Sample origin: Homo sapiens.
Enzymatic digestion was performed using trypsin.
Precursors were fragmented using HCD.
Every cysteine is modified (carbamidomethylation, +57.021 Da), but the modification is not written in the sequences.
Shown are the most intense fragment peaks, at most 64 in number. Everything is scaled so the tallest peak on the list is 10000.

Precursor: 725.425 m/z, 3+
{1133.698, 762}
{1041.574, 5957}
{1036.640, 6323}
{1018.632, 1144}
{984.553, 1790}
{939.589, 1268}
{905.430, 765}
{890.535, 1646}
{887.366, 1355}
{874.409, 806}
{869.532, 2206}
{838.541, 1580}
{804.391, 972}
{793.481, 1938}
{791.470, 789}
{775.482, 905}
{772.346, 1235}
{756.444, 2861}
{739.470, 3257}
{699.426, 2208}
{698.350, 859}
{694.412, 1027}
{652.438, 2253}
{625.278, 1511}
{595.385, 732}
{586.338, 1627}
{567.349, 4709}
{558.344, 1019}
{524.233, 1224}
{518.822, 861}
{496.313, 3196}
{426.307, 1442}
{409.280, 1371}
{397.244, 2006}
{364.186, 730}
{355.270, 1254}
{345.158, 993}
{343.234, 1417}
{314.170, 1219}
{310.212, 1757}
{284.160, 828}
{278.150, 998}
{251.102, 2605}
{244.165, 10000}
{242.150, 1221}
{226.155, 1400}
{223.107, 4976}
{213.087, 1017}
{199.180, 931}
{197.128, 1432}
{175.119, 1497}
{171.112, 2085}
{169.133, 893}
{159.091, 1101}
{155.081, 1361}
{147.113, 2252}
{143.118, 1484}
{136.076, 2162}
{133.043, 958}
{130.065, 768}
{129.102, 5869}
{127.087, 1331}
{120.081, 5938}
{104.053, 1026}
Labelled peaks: y2 (244.17), y10 (1036.64), b10 (1041.57), y1-H2O (129.10), y11^2+ (567.35), y7 (739.47), b7 (756.44), y6 (652.44), y1 (147.11), b6 (699.43), b8 (869.53), internal IG (171.11), internal SPVL (397.24), b9 (984.55), internal PVL (310.21), b5 (586.34), y8 (838.54), internal IG-CO (143.12), b4 (426.31), internal PV (197.13), y3 (343.23), y2-H2O (226.16), b4-NH3 (409.28), internal GP (155.08), internal GP-CO (127.09), y9 (939.59), b3 (355.27), y10-H2O (1018.63), y11-H2O^2+ (558.34), internal LAC (345.16), imm. C(cam) (133.04), b3-H2O^2+ (169.13), y10^2+ (518.82), internal VSP (284.16), y11 (1133.70)
ID: KLLACIGIDGPPTVSPVLVPK
Estimated confidence: firm
Modified residues: only the fixed ones
Elemental formula: C100H172N24O27S
Calculated monoisotopic mass: 2173.2544 Da
Protein match: EF-hand calcium-binding domain-containing protein 6 (EFCAB6, Q5THR3)
Residues: 564-584
Species: Homo sapiens
Measured neutral mass: 2173.253 Da
Order taken from the database: K1-L3, P16-L18